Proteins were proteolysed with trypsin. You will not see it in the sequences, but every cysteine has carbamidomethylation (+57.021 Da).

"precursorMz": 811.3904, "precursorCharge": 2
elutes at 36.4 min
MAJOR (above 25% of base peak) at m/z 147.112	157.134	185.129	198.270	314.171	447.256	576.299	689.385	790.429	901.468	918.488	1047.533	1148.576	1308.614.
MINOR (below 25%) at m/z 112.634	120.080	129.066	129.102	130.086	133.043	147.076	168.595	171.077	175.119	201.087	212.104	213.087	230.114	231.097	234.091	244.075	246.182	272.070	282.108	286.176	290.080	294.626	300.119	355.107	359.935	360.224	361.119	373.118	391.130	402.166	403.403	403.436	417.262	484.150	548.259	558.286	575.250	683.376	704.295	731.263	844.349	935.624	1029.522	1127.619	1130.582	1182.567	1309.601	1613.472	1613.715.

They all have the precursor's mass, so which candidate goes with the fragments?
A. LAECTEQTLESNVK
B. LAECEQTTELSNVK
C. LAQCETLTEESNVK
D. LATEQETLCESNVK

Answer: A (LAECTEQTLESNVK).

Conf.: 0.99
Assignments: 129.10 -> y1-H2O+ | 130.09 -> y1-NH3+ | 133.04 -> imm(C(cam)) | 147.11 -> y1+ | 157.13 -> a2+ | 185.13 -> b2+ | 201.09 -> int(AE) | 212.10 -> int(QT-H2O) | 213.09 -> int(TE-H2O) | 230.11 -> int(QT) | 231.10 -> int(TE) | 246.18 -> y2+ | 272.07 -> int(EC-H2O) | 286.18 -> a3+ | 290.08 -> int(EC) | 314.17 -> b3+ | 360.22 -> y3+ | 361.12 -> int(AEC) | 373.12 -> int(ECT-H2O) | 391.13 -> int(ECT) | 447.26 -> y4+ | 558.29 -> y5-H2O+ | 575.25 -> b5+ | 576.30 -> y5+ | 689.39 -> y6+ | 704.30 -> b6+ | 790.43 -> y7+ | 901.47 -> y8-NH3+ | 918.49 -> y8+ | 1029.52 -> y9-H2O+ | 1047.53 -> y9+ | 1148.58 -> y10+ | 1308.61 -> y11+